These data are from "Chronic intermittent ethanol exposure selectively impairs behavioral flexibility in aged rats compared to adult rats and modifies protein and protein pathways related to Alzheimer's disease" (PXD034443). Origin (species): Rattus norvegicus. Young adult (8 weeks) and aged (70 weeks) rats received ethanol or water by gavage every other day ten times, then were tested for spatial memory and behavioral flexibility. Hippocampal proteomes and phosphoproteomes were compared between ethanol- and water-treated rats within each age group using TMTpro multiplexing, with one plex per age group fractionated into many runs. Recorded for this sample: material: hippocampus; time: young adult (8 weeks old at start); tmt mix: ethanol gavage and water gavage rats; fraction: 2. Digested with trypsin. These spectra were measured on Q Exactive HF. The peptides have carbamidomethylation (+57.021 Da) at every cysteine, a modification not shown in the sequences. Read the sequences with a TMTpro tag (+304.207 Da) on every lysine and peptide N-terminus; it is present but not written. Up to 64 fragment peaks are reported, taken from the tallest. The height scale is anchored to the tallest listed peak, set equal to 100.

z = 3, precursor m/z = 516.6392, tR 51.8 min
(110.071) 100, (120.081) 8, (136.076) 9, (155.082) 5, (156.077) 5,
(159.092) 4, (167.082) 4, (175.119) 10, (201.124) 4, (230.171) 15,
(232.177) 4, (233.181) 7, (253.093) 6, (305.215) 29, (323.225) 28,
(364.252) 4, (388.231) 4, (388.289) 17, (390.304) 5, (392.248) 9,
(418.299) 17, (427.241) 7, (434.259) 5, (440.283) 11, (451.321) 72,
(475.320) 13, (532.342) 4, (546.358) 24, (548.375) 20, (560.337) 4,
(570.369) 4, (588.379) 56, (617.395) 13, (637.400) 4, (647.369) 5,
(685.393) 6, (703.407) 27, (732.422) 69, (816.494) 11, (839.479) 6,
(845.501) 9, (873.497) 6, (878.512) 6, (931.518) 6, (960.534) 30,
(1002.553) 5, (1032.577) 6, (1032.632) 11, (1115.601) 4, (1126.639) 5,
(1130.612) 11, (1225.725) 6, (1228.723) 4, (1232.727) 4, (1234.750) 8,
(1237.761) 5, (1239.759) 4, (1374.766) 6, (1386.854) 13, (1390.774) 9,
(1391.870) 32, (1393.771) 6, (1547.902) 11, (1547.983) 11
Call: LGAADIDHK (very high, 99%)
Theoretical neutral mass: 1546.8964 Da | Intensity explained: 60% | Bonds covered: 8 of 8 | Protein's organism: Rattus norvegicus | Measured neutral mass: 1546.896 Da | Peptide ends: one end was not made by the enzyme | Residues whose order the peaks leave open: none
Assigned peaks: 451.321 [y1] | 588.379 [y2] | 703.407 [y3] | 816.494 [y4] | 931.518 [y5] | 1002.553 [y6] | 1130.612 [y8] | 418.299 [b1] | 475.320 [b2] | 546.358 [b3] | 617.395 [b4] | 732.422 [b5] | 845.501 [b6] | 960.534 [b7] | 570.369 [y2-18] | 685.393 [y3-18] | 390.304 [a1] | 1547.902 [prec] | 253.093 [internal-DH] | 110.071 [imm H] | 305.215 [cleaved tag]